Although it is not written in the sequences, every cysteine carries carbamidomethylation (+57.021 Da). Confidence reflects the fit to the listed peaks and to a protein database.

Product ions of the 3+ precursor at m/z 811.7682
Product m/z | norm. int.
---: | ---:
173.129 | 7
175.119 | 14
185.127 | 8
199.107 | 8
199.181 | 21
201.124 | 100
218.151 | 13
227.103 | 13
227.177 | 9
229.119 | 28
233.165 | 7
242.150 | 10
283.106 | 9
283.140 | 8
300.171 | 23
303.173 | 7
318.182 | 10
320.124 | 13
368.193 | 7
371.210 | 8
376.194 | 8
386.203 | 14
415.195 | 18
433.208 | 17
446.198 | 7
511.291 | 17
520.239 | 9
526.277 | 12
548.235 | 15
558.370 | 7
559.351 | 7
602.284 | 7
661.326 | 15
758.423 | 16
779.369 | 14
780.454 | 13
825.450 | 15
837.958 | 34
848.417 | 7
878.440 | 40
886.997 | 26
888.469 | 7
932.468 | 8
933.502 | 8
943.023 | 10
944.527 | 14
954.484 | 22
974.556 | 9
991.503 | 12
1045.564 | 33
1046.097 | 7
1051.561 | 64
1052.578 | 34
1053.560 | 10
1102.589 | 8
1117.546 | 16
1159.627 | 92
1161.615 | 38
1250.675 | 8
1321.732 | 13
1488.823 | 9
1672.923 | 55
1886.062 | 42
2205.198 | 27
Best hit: none found
Precursor neutral mass: 2432.283 Da

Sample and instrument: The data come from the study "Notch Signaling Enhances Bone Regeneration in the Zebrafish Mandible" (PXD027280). The sample derives from Danio rerio. Sample details: material: regenerating mandible tissue. Protease: trypsin. The instrument used was Q Exactive HF. Fragments with a clear isotope pattern were recalculated as singly charged ions.